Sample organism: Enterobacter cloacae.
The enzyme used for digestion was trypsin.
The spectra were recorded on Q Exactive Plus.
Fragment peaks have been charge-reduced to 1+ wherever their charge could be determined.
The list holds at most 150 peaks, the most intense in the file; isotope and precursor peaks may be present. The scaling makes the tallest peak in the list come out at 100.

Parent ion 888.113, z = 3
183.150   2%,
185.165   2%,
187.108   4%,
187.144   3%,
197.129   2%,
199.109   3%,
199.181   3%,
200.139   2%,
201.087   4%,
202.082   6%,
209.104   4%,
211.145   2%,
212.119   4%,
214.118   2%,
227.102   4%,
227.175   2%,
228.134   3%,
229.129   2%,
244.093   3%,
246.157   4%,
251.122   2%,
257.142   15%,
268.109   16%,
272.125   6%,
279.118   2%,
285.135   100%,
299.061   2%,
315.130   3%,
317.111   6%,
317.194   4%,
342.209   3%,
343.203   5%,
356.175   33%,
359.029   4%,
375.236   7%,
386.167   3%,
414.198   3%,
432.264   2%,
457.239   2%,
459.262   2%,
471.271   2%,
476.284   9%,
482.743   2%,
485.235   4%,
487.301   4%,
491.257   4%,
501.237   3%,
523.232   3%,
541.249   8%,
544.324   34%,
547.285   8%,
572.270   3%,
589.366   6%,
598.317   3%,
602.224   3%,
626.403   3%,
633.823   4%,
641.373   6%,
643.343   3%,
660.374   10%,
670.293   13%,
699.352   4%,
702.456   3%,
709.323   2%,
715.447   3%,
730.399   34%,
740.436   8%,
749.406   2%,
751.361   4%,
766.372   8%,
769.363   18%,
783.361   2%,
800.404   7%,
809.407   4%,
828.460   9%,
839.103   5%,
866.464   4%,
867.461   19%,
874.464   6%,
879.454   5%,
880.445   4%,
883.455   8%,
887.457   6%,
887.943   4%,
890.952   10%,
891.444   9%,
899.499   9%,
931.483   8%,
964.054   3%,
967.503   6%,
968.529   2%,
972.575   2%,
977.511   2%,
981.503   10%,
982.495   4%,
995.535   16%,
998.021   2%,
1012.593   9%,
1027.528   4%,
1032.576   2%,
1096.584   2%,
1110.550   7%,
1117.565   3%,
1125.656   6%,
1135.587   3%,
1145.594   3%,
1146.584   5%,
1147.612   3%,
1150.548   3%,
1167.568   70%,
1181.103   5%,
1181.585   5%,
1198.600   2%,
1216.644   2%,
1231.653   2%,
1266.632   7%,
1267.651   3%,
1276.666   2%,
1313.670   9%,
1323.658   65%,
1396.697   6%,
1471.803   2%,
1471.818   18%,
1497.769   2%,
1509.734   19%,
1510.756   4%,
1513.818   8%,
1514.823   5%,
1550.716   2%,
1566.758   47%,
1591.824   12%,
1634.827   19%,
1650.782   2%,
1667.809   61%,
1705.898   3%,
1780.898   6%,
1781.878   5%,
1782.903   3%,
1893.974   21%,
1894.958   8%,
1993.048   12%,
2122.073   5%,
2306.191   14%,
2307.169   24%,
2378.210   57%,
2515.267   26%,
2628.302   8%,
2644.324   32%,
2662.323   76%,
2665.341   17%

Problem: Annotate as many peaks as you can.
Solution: y2 = 246.157, y3 = 317.194, y5 = 487.301, y6 = 544.324, y7 = 730.399, y8 = 867.461, y9 = 981.503, y9 2+ = 491.257, y10 = 1110.550, y11 = 1167.568, y12 = 1266.632, y12 2+ = 633.823, y13 = 1323.658, y14 = 1509.734, y15 = 1566.758, y16 = 1667.809, y17 = 1780.898, y17 2+ = 890.952, y18 = 1893.974, y19 = 1993.048, y20 = 2122.073, y22 = 2307.169, y23 = 2378.210, y24 = 2515.267, b2 = 285.135, b3 = 356.175, b5 = 541.249, b6 = 670.293, b7 = 769.363, b9 = 995.535, b10 = 1096.584, b13 = 1396.697, y2-NH3 = 229.129, y9-NH3 2+ = 482.743, y11-NH3 = 1150.548, y16-NH3 = 1650.782, y23-NH3 2+ = 1181.103, b7-H2O = 751.361, b11-H2O = 1135.587, a2 = 257.142, precursor = 2662.323, int(LL-CO) = 199.181, int(HA) = 209.104, int(GVG) = 214.118, int(LL) = 227.175, int(GGL) = 228.134, int(EN) = 244.093, int(GQE) = 315.130, int(AGQE) = 386.167, int(GQEV) = 414.198

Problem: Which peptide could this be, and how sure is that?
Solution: FHAGQEVLLTGWGVGENHWGGLAAR (99%)

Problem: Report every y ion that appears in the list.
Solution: y2, y3, y5, y6, y7, y8, y9, y10, y11, y12, y13, y14, y15, y16, y17, y18, y19, y20, y22, y23 and y24.